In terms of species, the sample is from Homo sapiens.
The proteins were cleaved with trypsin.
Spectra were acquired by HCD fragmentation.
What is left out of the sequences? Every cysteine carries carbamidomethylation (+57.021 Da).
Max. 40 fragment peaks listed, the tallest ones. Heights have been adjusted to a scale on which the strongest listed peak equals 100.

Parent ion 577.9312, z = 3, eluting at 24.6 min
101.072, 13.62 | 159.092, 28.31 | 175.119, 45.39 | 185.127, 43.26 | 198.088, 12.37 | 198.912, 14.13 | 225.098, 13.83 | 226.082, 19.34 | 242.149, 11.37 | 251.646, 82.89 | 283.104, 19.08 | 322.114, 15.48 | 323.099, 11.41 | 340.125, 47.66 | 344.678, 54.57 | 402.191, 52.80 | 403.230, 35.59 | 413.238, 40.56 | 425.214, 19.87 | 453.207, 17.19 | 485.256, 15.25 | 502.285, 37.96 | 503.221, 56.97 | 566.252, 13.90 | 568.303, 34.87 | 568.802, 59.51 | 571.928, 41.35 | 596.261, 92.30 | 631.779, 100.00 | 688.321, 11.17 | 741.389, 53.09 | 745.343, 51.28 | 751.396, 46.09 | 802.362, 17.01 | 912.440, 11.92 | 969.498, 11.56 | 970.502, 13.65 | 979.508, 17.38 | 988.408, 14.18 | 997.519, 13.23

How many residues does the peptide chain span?
17 amino acid residues.

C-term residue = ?
R (arginine).

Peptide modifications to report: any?
No, nothing to report.

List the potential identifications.
QNGGLAWSDDADGGRGR
How sure: 0.99

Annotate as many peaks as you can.
y12++ 631.78; y11++ 596.26; y5++ 251.65; y10++ 503.22; y7++ 344.68; y8++ 402.19; y15++ 745.34; b4-NH3 340.13; y1 175.12; int. LA 185.13; parent-H2O+++ 571.93; y5 502.29; W immonium 159.09; b2-NH3 226.08; b3-NH3 283.10; b5-NH3 453.21; y16++ 802.36; y5-NH3 485.26; y10-NH3 988.41; b2-H2O 225.10; a1 101.07; int. GLA 242.15; y13++ 688.32

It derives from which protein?
AT-rich interactive domain-containing protein 3B (ARID3B, Q8IVW6), residues 184 to 200.